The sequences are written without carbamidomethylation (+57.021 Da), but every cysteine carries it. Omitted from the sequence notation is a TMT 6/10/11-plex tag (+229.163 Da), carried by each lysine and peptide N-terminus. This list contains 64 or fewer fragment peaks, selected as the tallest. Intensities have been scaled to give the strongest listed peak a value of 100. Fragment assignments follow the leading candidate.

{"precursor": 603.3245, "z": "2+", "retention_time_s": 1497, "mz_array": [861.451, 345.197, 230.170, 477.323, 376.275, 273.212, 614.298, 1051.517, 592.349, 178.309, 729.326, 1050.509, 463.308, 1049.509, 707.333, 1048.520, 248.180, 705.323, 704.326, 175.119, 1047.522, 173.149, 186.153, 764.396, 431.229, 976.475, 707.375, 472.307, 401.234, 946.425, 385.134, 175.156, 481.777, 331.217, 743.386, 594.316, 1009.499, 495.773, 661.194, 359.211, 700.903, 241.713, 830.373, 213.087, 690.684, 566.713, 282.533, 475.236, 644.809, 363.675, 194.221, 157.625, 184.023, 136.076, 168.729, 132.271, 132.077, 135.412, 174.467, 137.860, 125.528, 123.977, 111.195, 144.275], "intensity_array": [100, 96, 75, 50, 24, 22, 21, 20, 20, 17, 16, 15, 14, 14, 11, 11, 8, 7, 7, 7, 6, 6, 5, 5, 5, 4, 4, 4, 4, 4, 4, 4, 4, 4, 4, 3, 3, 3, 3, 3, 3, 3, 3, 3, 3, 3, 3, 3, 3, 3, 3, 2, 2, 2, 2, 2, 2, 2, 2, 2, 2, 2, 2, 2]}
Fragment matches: 861.45 -> y6, 345.20 -> b1, 230.17 -> intact tag, 477.32 -> y2, 376.28 -> y1, 614.30 -> b4, 592.35 -> y3, 729.33 -> b5, 764.40 -> y5, 431.23 -> y6(2+), 707.38 -> y4, 385.13 -> int(PGDD), 594.32 -> precursor-18(2+), 830.37 -> b6
Candidate peptides: {"DPGDDTK": "99%"}
Calculated monoisotopic mass: 1204.6341 Da
Mass error: +0.3 ppm
Intensity explained: 61%
Protein: Epiplakin (Eppk1, Q8R0W0)
Species: Mus musculus
Observed mass: 1204.634 Da
Termini: one end was not made by the enzyme
Order taken from the database: none

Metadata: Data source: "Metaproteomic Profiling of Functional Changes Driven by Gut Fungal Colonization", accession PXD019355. Species sampled: Mus musculus. Sample conditions: material: jejunal tissue. Proteolytic enzyme: trypsin. The peptide ions were fragmented by HCD; the mass spectrometer was Orbitrap Fusion Lumos.